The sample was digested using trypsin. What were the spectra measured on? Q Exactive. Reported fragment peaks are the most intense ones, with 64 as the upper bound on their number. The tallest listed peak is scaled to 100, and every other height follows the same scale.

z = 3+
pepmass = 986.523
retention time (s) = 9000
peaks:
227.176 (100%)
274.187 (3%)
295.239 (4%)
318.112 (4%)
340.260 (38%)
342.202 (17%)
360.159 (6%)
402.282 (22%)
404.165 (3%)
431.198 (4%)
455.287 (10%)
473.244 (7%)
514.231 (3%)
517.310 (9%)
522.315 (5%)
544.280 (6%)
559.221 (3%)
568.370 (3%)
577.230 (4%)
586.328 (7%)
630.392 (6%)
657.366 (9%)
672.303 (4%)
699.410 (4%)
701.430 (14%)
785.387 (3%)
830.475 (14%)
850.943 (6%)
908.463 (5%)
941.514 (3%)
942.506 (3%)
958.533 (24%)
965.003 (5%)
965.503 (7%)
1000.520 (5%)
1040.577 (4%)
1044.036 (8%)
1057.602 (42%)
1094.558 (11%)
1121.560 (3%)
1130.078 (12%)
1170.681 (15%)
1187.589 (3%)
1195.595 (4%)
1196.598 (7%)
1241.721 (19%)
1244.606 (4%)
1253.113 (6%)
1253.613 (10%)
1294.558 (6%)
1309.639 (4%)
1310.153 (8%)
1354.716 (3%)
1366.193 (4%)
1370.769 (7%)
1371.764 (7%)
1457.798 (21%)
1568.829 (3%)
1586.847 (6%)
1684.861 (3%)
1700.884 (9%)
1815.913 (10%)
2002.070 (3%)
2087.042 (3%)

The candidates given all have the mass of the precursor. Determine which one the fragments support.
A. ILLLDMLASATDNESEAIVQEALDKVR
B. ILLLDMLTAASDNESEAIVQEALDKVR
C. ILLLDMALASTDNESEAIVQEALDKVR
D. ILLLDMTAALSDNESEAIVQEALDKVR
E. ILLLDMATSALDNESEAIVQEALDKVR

E
Matching b and y ions: 26 for A, 26 for B, 27 for C, 28 for D and 30 for E.

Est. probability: 0.99
Marked peaks: {"274.187": "y2", "402.282": "y3", "517.310": "y4", "630.392": "y5", "701.430": "y6", "830.475": "y7", "1057.602": "y9", "1170.681": "y10", "1241.721": "y11", "1370.769": "y12", "1457.798": "y13", "1586.847": "y14", "1700.884": "y15", "850.943": "y15 2+", "1815.913": "y16", "908.463": "y16 2+", "965.003": "y17 2+", "1000.520": "y18 2+", "2087.042": "y19", "1044.036": "y19 2+", "1094.558": "y20 2+", "1130.078": "y21 2+", "1195.595": "y22 2+", "1253.113": "y23 2+", "1366.193": "y25 2+", "227.176": "b2", "340.260": "b3", "568.370": "b5", "699.410": "b6", "958.533": "b9", "941.514": "y8-NH3", "1040.577": "y9-NH3", "1568.829": "y14-H2O", "1121.560": "y21-NH3 2+", "1244.606": "y23-NH3 2+", "318.112": "int. DMA", "342.202": "int. LLD", "360.159": "int. LDM", "431.198": "int. LDMA", "455.287": "int. LLLD", "473.244": "int. LLDM", "965.503": "y17 2+ 13C", "1253.613": "y23 2+ 13C", "1371.764": "y12 13C"}